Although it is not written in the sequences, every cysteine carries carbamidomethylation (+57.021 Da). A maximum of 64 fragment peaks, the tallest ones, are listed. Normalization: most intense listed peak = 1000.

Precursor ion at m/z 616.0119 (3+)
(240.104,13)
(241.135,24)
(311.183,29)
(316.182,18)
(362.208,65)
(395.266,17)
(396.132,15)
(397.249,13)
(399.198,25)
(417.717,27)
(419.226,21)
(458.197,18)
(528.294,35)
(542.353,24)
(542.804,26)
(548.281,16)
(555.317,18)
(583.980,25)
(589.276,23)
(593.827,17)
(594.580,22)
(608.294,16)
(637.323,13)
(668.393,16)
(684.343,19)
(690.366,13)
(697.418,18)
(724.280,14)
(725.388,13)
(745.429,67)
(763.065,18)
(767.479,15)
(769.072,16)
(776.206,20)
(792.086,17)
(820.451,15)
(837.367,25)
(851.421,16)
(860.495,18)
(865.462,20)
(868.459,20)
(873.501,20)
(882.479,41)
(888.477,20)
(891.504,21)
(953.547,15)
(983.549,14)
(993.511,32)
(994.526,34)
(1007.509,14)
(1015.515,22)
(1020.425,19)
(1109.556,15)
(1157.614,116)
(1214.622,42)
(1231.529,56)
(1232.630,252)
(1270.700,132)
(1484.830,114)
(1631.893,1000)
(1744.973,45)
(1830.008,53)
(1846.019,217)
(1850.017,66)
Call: TLFK[+86.0368]LFQHPSMAIVK - 0.90
Elemental formula: C88H140N20O21S; Calculated monoisotopic mass: 1845.0223 Da; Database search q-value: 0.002; From protein: DnaJ heat shock protein family (Hsp40) member C13 (Dnajc13, D4AFX7); Species: Mus musculus; Precursor neutral mass: 1845.014 Da; Residues the ladder does not order: F6-Q7, P9-K15
Matched peaks: 316.182 y6-NH3^2+, 362.208 b3, 745.429 y7, 865.462 y8-NH3, 882.479 y8, 993.511 y9-NH3, 1157.614 y10, 1270.700 y11, 1484.830 y12, 1631.893 y13, 1744.973 y14, 1846.019 parent

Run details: Source species: Mus musculus. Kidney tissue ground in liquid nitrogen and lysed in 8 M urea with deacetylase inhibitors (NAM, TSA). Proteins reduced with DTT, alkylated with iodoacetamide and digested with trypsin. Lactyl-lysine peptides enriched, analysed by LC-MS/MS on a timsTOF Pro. Sample conditions: material: kidney. The protease used was trypsin. Instrument = timsTOF Pro. Fragments with a clear isotope pattern were recalculated as singly charged ions.